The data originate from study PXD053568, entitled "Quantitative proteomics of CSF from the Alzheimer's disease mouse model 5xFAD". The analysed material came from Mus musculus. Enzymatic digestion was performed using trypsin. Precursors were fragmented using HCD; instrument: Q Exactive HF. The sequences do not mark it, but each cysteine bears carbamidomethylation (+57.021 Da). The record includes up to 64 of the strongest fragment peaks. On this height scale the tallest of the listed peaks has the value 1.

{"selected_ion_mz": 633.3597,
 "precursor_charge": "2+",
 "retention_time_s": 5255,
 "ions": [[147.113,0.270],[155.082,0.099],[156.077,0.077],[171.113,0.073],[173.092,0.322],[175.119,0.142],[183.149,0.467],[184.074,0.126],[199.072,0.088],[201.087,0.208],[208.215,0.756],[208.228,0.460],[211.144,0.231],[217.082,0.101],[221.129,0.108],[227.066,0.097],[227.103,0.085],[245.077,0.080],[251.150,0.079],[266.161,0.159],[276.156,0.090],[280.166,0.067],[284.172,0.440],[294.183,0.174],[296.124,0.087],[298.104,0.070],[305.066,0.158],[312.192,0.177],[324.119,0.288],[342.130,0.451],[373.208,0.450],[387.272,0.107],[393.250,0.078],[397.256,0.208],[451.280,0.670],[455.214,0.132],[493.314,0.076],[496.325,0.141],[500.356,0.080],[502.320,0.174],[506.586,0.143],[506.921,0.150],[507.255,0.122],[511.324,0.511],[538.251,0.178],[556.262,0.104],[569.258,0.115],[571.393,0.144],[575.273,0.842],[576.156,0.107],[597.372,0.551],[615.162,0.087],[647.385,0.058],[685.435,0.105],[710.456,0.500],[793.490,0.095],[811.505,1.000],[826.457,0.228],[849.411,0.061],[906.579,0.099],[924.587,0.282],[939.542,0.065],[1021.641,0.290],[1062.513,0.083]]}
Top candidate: (+27.99)-DTPLTLTVLHK - fairly confident
Mass error: +1.7 ppm
Bond coverage: 9 of 10
Source protein: Corticosteroid-binding globulin (Serpina6, Q06770)
Protein's organism: Mus musculus
Residues whose order the peaks leave open: D1-T2
Peaks accounted for: 147.11 is y1+, 183.15 is int(PL-CO), 211.14 is int(PL), 217.08 is a2+, 227.07 is b2-H2O+, 245.08 is b2+, 251.15 is int(LH), 266.16 is y2-H2O+, 284.17 is y2+, 294.18 is int(TPL-H2O), 312.19 is int(TPL), 324.12 is b3-H2O+, 342.13 is b3+, 397.26 is y3+, 455.21 is b4+, 496.33 is y4+, 502.32 is y9-H2O++, 511.32 is y9++, 538.25 is b5-H2O+, 556.26 is b5+, 597.37 is y5+, 710.46 is y6+, 793.49 is y7-H2O+, 811.51 is y7+, 906.58 is y8-H2O+, 924.59 is y8+, 1021.64 is y9+